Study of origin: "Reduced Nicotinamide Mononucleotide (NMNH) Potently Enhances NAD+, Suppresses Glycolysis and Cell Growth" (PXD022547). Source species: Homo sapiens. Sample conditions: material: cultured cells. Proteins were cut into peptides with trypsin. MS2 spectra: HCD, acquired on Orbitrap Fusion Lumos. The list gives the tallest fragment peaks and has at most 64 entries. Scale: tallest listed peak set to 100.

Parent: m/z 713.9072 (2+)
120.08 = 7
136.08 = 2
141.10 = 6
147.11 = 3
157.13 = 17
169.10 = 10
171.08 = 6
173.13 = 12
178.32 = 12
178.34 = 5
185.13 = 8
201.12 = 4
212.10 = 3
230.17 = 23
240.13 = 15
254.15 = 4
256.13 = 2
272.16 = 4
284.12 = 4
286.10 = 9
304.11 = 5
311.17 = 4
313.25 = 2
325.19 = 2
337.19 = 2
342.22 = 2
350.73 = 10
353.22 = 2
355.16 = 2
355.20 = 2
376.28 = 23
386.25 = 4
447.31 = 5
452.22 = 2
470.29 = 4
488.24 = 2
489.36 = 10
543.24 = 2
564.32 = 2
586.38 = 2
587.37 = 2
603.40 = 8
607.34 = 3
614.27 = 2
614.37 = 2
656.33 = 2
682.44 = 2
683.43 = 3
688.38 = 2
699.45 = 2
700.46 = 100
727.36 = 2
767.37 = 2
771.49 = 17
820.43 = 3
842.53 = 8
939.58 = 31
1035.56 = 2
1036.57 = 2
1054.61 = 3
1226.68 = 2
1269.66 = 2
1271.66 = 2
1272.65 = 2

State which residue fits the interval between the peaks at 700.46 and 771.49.
The peaks are 71.03 apart, matching alanine (A) with residue mass 71.04.

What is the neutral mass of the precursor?
First m/z − 1.00728, then × 2: 1425.800 Da.

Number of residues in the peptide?
The peptide is 12 residues long.

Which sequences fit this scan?
ALSTDPAAPNLK[TMT6plex]
Estimated confidence: firm, 99%

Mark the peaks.
141.10: internal PA-CO
157.13: a2
169.10: internal PA
173.13: internal LS-CO
185.13: b2
201.12: internal LS
212.10: internal PN
230.17: cleaved tag
240.13: internal PAA
254.15: b3-H2O
272.16: b3
284.12: internal DPA
286.10: internal STD-H2O
304.11: internal STD
325.19: internal PNL
337.19: internal PAAP
355.20: b4-H2O
376.28: y1
470.29: y7^2
488.24: b5
489.36: y2
564.32: internal PAAPNL
586.38: y3-NH3
603.40: y3
656.33: b7
682.44: y4-H2O
683.43: y4-NH3
700.46: y4
727.36: b8
771.49: y5
842.53: y6
939.58: y7
1054.61: y8

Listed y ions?
y1, y2, y3, y4, y5, y6, y7 and y8.

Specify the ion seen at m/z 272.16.
The peak at m/z 272.16 belongs to b3, i.e. the first 3 residues (ALS), charge 1+.

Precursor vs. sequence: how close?
Compared with the calculated m/z (713.9088), the error amounts to -2.2 ppm.